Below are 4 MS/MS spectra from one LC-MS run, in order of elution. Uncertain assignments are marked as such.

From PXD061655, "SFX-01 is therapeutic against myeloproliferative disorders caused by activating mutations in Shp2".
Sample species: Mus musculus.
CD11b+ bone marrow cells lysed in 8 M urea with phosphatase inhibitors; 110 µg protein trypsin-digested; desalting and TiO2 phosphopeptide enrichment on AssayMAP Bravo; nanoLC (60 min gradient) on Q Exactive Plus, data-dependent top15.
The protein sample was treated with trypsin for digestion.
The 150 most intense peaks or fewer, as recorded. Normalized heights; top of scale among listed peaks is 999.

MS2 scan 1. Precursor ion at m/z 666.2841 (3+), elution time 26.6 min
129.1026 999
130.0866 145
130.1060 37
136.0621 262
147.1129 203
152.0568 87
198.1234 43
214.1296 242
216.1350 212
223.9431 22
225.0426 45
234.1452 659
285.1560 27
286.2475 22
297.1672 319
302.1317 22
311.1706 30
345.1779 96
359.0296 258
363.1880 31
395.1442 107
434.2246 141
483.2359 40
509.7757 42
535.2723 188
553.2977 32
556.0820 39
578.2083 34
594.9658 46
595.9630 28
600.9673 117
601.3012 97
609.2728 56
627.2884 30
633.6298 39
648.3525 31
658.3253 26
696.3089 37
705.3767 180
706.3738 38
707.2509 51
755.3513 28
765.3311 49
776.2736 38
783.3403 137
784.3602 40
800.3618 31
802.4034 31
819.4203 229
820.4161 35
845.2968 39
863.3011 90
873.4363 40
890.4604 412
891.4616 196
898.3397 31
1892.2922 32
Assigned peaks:
  147.1129 y1
  234.1452 y2
  363.1880 y3
  434.2246 y4
  535.2723 y5
  648.3525 y6
  705.3767 y7
  819.4203 y8
  890.4604 y9
  509.7757 y10²⁺
  553.2977 y11²⁺
  214.1296 b2
  395.1442 b3
  129.1026 y1-H2O
  130.0866 y1-NH3
  216.1350 y2-H2O
  345.1779 y3-H2O
  873.4363 y9-NH3
  297.1672 b3-H3PO4
  578.2083 b6-H3PO4
  707.2509 b7-H3PO4
  633.6298 precursor-H3PO4³⁺
  285.1560 int. NGL
  130.1060 y1-H2O M+1
  706.3738 y7 M+1
  891.4616 y9 M+1
Candidates:
- RGT[+79.9663]GGS[+79.9663]ESSKANGLTAESK (low, 50%)
- RGT[+79.9663]GGSES[+79.9663]SKANGLTAESK (low, 40%)

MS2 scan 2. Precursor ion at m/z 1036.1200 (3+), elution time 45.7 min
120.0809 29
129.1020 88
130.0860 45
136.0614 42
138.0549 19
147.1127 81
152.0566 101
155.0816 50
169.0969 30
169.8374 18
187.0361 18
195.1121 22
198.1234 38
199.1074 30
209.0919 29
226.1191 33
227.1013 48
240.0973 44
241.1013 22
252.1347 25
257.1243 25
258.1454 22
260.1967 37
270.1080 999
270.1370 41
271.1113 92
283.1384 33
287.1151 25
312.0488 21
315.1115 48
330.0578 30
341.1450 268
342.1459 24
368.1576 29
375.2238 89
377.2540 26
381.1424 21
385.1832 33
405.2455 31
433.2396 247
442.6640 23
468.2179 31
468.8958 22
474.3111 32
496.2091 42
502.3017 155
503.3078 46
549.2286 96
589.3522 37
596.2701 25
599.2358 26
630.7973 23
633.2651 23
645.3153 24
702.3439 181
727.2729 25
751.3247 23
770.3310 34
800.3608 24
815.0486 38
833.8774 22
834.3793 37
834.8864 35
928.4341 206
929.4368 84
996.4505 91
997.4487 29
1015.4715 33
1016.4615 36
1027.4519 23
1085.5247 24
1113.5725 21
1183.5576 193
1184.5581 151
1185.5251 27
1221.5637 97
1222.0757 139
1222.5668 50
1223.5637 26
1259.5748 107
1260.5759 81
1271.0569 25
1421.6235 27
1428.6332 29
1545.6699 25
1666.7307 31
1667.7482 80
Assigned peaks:
  147.1127 y1
  433.2396 y4
  645.3153 y6
  702.3439 y7
  928.4341 y9
  1015.4715 y10
  1183.5576 y12
  227.1013 b2
  129.1020 y1-H2O
  130.0860 y1-NH3
  258.1454 y2-NH3
  1027.4519 y19-H2O²⁺
  1221.5637 y24-H3PO4²⁺
  209.0919 b2-H2O
  549.2286 b6-H2O
  1545.6699 b15-NH3
  1271.0569 b25-H2O²⁺
  199.1074 a2
  226.1191 int. APG
  270.1080 int. PGD
  315.1115 int. PGC[+57.0215]
  341.1450 int. APGD
  271.1113 int. PGD M+1
  342.1459 int. APGD M+1
  929.4368 y9 M+1
  1184.5581 y12 M+1
  1222.0757 y24-H3PO4²⁺ M+1
  1222.5668 y24-H3PO4²⁺ M+2
Candidates:
- EPAPGDPGC[+57.0215]GPEELRPPS[+79.9663]PASPEGPDTGQK (fairly high, 90%)

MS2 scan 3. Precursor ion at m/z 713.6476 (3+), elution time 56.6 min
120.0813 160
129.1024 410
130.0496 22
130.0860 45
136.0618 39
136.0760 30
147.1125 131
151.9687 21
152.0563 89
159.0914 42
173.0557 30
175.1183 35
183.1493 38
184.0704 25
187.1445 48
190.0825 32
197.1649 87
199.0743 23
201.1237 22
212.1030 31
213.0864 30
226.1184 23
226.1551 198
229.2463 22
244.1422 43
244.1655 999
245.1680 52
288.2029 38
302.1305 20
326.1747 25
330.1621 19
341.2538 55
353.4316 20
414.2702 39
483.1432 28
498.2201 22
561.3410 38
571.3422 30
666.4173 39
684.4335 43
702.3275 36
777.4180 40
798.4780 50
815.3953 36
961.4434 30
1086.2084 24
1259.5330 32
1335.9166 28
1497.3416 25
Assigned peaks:
  147.1125 y1
  244.1655 y2
  414.2702 y4
  561.3410 y5
  777.4180 y7
  341.2538 b3
  571.3422 b5
  684.4335 b6
  798.4780 b7
  129.1024 y1-H2O
  130.0860 y1-NH3
  226.1551 y2-H2O
  666.4173 b6-H2O
  120.0813 imm. F
  245.1680 y2 M+1
Candidates:
- KIVETINS[+79.9663]DS[+79.9663]DSEFGIPK (medium, 80%)
- KIVETINSDS[+79.9663]DS[+79.9663]EFGIPK (very low, 10%)
- KIVETINS[+79.9663]DSDS[+79.9663]EFGIPK (very low, 10%)

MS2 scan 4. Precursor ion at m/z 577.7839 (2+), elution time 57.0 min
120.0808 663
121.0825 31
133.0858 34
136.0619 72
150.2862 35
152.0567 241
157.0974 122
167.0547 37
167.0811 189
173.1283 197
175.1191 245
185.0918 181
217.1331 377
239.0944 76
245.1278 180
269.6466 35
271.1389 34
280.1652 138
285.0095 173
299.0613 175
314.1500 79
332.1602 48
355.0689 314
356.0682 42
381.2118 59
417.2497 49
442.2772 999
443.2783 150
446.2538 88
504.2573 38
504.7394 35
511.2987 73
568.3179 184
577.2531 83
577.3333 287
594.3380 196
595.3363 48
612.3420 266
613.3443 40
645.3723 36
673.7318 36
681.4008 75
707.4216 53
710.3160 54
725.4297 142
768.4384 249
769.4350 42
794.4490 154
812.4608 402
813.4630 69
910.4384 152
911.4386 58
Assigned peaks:
  175.1191 y1
  442.2772 y4
  710.3160 y6
  910.4384 y8
  245.1278 b2
  332.1602 b3
  511.2987 y5-H3PO4
  612.3420 y6-H3PO4
  725.4297 y7-H3PO4
  812.4608 y8-H3PO4
  314.1500 b3-H2O
  217.1331 a2
  157.0974 int. PS-CO
  167.0811 int. PS-H2O
  185.0918 int. PS
  120.0808 imm. F
  121.0825 imm. F M+1
  443.2783 y4 M+1
  613.3443 y6-H3PO4 M+1
  813.4630 y8-H3PO4 M+1
  911.4386 y8 M+1
Candidates:
- FPSLTS[+79.9663]PGLR (fairly high, 95%)